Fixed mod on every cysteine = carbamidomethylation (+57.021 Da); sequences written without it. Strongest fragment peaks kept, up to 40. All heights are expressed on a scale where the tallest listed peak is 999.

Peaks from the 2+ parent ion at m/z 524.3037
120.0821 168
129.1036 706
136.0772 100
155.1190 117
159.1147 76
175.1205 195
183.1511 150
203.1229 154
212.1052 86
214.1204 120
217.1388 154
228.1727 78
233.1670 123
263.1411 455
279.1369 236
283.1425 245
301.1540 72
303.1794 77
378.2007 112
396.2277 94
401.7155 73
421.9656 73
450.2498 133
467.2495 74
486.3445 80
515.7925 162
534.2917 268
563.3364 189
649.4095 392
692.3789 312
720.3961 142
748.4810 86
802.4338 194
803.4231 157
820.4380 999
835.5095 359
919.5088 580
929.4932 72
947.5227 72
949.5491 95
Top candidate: KVQELFQR
Match confidence: almost certain, 99%
Modifications: none; Monoisotopic mass: 1046.5873 Da; Explained intensity: 39%; Cleavages seen: 7 of 7; From protein: Fc receptor-like protein 2 (FCRL2, Q96LA5); Observed mass: 1046.593 Da; Residues the ladder does not order: none
Interpreted peaks:
- y1, 175.1205
- y2, 303.1794
- y3, 450.2498
- y4, 563.3364
- y5, 692.3789
- y6, 820.4380
- y7, 919.5088
- b2, 228.1727
- y6-H2O, 802.4338
- y6-H2O 2+, 401.7155
- prec-NH3 2+, 515.7925
- imm. F, 120.0821

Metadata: Sample from Homo sapiens. Fragmentation used: HCD.